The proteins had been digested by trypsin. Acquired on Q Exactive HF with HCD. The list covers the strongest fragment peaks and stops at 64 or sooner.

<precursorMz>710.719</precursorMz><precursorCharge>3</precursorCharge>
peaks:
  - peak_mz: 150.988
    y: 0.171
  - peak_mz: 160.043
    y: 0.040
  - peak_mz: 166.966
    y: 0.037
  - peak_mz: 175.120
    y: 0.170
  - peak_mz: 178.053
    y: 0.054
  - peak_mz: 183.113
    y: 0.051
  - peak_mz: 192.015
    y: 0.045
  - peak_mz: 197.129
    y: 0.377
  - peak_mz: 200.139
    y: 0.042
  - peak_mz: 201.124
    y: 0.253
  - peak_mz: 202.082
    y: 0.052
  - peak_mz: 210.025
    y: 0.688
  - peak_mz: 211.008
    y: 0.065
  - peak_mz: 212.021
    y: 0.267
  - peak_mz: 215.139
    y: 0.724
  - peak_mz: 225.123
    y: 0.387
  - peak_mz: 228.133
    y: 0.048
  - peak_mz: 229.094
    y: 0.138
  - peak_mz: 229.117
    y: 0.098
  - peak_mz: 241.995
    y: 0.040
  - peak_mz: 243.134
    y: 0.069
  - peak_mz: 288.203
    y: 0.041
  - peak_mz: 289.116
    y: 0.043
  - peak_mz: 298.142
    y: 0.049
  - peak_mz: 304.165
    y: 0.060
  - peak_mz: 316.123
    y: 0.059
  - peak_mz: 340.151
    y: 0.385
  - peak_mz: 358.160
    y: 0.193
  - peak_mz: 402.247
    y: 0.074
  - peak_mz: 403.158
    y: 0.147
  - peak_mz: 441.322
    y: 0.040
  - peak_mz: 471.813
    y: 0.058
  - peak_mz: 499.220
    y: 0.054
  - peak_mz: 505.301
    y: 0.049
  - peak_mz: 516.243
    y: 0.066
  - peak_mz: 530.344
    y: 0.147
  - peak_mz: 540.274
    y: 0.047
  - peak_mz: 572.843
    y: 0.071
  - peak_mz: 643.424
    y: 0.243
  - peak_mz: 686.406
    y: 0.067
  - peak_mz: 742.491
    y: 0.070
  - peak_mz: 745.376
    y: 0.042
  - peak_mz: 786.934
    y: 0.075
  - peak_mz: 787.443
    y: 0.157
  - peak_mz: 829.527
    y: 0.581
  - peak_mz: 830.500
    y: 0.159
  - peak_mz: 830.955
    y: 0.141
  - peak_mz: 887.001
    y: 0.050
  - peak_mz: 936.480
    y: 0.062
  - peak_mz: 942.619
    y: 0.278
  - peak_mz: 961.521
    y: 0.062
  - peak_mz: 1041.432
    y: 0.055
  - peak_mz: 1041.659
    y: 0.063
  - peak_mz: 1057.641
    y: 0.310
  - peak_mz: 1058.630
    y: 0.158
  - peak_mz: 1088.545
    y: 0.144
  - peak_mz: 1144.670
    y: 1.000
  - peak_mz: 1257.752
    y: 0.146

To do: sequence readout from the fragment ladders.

The precursor appears at m/z 710.719 with charge 3+; its neutral mass is 2129.135 Da.

The y ladder begins at 19.018 (water plus a proton) and is read from the C-terminus:
y1 175.120: +156.102 = R
y2 288.203: +113.083 = L/I
y3 402.247: +114.044 = N
y4 530.344: +128.097 = K
y5 643.424: +113.080 = L/I
y6 742.491: +99.067 = V
y7 829.527: +87.036 = S
y8 942.619: +113.092 = L/I
y9 1057.641: +115.022 = D
y10 1144.670: +87.029 = S
y11 1257.752: +113.082 = L/I
From the last y ion to the intact peptide (MH+): 872.39 = an open gap

b series, read from the N-terminus, beginning at a proton (1.007):
b2 243.134: +242.127 = tentatively E + L/I, or K + N, order unknown
b3 358.160: +115.026 = D

Across the two ladders, b 358.160 to the complement of y 1257.752: 515.24 = an open gap

Putting the steps together: <242.127>D<515.24>LSDLSVLKNLR. This is not a full sequence. Any L could be I.

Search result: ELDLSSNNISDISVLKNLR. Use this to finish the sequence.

242.127 = EL (calculated 242.127)
515.24 = LSSNN (calculated 515.234)
The peptide's calculated mass is 2129.133 Da.

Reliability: 99%
Identified fragments: 175.120 [y1], 288.203 [y2], 402.247 [y3], 530.344 [y4], 643.424 [y5], 742.491 [y6], 829.527 [y7], 942.619 [y8], 471.813 [y8²⁺], 1057.641 [y9], 1144.670 [y10], 572.843 [y10²⁺], 1257.752 [y11], 686.406 [y12²⁺], 786.934 [y14²⁺], 887.001 [y16²⁺], 243.134 [b2], 358.160 [b3], 225.123 [b2-H2O], 340.151 [b3-H2O], 540.274 [b5-H2O], 215.139 [a2], 183.113 [int LS-H2O], 200.139 [int NI-CO], 201.124 [int LS], 202.082 [int SN], 228.133 [int NI], 229.094 [int NN], 229.117 [int LD], 289.116 [int SSN], 403.158 [int SSNN]